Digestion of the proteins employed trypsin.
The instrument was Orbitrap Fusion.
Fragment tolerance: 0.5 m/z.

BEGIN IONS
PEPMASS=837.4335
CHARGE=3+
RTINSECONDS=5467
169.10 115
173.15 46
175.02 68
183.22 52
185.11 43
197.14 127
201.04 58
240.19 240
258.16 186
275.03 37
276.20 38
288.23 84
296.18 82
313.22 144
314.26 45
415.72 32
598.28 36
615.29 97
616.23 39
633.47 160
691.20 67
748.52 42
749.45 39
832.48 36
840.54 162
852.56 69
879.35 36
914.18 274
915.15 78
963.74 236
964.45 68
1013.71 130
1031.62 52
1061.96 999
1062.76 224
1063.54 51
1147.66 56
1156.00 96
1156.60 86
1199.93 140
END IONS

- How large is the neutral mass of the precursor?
  2509.279 Da, where the mass equals 3 times (m/z − 1.00728).

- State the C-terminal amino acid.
  R = arginine.

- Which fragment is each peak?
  {"a2": 173.15, "y1": 175.02, "b2-H2O": 183.22, "b2": 201.04, "b3-H2O": 240.19, "b3": 258.16, "y2": 288.23, "y10²⁺": 633.47, "y11²⁺": 691.20, "y13²⁺": 840.54, "y7": 879.35, "y14²⁺": 914.18, "y15²⁺": 963.74, "y17²⁺": 1061.96, "y19²⁺": 1156.00}

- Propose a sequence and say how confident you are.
  LSGMPVVFWLDTERPHEVELR [0.99]

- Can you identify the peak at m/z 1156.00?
  The signal at m/z 1156.00 is annotated y19²⁺: the last 19 residues (GMPVVFWLDTERPHEVELR), charge 2+.

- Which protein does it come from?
  Isocitrate dehydrogenase [NADP] (MSMEG_1654, A0QSZ3), residues 482 to 502.